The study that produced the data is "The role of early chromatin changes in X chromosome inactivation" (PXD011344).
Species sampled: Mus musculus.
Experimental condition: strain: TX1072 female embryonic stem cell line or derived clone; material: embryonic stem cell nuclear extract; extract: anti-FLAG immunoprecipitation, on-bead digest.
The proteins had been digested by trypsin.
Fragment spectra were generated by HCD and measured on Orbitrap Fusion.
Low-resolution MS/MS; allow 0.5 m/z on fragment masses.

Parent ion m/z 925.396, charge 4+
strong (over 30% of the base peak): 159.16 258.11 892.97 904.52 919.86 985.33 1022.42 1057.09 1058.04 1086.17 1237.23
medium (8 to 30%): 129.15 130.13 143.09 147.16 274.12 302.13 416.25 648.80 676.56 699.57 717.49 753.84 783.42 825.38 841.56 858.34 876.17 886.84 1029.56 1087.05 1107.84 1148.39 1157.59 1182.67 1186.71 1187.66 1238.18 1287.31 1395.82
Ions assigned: 147.16 (y1), 648.80 (y10++), 1186.71 (y20++), 1237.23 (y21++), 825.38 (y21+++), 1395.82 (y24++), 985.33 (y25+++), 1057.09 (y27+++), 1086.17 (y28+++), 143.09 (b2), 258.11 (b3), 129.15 (y1-H2O), 416.25 (a4), 699.57 (y11++ or y17-H2O+++), 858.34 (y22+++ or y14++), 159.16 (immonium W)
Candidate sequences:
1) AADWSSQYSMVTGNSRENGMETPMHENPEWEK	90%
Intensity explained: 46%
Backbone bonds with an ion: 10 of 31
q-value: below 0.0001
Neutral mass: 3697.555 Da